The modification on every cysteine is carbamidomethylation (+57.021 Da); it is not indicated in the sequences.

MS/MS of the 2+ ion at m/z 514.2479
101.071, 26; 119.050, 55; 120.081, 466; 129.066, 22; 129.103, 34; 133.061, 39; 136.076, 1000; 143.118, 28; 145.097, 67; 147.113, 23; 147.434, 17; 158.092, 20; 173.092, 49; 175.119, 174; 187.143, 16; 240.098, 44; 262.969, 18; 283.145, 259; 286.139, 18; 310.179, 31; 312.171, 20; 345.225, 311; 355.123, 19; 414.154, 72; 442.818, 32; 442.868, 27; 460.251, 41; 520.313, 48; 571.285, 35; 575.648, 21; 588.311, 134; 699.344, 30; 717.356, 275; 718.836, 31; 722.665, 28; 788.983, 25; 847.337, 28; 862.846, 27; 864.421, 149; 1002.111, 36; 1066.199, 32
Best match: YFEQDGIR - 99%
Modified residues: none | Formula: C46H66N12O15 | Explained intensity: 77% | Bond coverage: 6 of 7 | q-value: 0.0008 | Protein: FAD:protein FMN transferase (HMPREF9195_02375, A0AA87NNT7) | Measured neutral mass: 1026.481 Da | Order not fixed by the main ion series: G6-I7
Peak annotations:
136.076,immonium Y
120.081,immonium F
345.225,y3
717.356,y6
283.145,a2
175.119,y1
864.421,y7
588.311,y5
460.251,y4
571.285,y5-NH3
699.344,y6-H2O
101.071,immonium Q
158.092,y1-NH3
286.139,internal DGI

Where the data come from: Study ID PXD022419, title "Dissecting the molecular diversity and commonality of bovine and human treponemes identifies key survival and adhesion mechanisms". Conditions of this sample: material: cell pellet. Proteins were subjected to digestion with trypsin. The data come from Q Exactive.